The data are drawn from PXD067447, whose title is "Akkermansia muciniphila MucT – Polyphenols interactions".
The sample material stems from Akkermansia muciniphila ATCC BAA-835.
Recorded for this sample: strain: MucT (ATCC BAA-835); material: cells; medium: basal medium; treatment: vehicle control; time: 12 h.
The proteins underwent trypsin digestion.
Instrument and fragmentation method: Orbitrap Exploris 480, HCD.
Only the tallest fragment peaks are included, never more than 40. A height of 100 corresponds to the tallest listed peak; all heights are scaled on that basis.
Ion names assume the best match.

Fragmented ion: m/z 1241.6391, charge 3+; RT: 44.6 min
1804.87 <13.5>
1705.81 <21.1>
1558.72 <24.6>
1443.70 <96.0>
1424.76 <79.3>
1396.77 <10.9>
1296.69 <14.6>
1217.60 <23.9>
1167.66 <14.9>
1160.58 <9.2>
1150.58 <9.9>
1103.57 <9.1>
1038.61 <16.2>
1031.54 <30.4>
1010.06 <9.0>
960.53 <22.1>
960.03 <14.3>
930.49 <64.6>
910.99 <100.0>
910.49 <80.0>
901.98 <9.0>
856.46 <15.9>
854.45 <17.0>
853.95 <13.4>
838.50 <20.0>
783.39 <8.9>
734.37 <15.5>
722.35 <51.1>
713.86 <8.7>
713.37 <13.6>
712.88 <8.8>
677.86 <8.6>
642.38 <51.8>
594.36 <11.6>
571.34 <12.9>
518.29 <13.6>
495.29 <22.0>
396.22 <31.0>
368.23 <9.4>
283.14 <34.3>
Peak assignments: 518.29 (y(4)), 734.37 (y(6) +TD), 930.49 (y(8) +PV), 1031.54 (y(9) +T), 1160.58 (y(10) +E), 1217.60 (y(11) +G), 1443.70 (y(13) +PE), 722.35 (y(13)^2), 1558.72 (y(14) +D), 1705.81 (y(15) +F), 1804.87 (y(16) +V), 571.34 (b(5)), 642.38 (b(6) +A), 838.50 (b(8) +PV), 1038.61 (b(10) +SL), 1167.66 (b(11) +E), 1296.69 (b(12) +E), 1424.76 (b(14) +GA), 712.88 (b(14)^2), 853.95 (b(17)^2 +PAN), 910.49 (b(18)^2 +L), 960.03 (b(19)^2 +V), 901.98 (b(18)-NH3^2), 1396.77 (a(14)), 283.14 (PAN internal), 396.22 (PANL internal), 495.29 (PANLV internal), 594.36 (PANLVV internal), 854.45 (b(17)^2 iso1), 910.99 (b(18)^2 iso1), 960.53 (b(19)^2 iso1)
Interpretation: RLMGLAPVSLEEGAPANLVVFDPEGETPVTDETLR
Probability correct: 0.99
Mods: none
Elemental formula: C163H264N42O55S
Theoretical neutral mass: 3721.8873 Da
Intensity explained: 91%
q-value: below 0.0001
Protein match: Dihydroorotase, multifunctional complex type (Amuc_0111, B2ULR2)
Residues: 361-395